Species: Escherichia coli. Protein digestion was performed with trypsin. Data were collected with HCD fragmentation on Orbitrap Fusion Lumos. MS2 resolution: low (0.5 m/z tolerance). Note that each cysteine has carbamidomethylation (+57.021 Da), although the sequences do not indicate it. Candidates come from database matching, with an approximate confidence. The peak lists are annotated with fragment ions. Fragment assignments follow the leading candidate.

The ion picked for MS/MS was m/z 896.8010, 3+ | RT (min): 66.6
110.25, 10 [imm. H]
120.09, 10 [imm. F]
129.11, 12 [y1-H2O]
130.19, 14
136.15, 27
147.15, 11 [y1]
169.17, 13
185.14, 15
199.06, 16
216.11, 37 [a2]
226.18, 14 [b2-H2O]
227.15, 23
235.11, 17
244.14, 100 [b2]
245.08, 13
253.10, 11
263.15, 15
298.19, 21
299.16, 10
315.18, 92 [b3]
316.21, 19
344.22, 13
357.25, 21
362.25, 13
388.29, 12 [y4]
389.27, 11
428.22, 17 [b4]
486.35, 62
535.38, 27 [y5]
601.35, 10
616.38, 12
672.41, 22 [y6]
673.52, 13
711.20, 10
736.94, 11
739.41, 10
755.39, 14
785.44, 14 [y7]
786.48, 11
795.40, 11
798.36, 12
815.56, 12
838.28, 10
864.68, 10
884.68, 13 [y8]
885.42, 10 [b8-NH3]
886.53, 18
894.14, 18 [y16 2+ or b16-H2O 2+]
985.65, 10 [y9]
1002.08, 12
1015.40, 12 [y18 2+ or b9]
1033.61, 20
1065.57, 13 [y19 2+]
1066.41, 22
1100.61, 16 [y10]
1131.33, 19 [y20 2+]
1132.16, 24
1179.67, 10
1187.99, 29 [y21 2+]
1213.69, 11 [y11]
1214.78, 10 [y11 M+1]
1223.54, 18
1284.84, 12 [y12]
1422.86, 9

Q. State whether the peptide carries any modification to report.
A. Nope.

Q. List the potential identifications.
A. NEALMTEILHDHAIDTVIHFAGLK (confidence 99%)

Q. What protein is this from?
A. UDP-glucose 4-epimerase (galE, P09147), residues 61 to 84.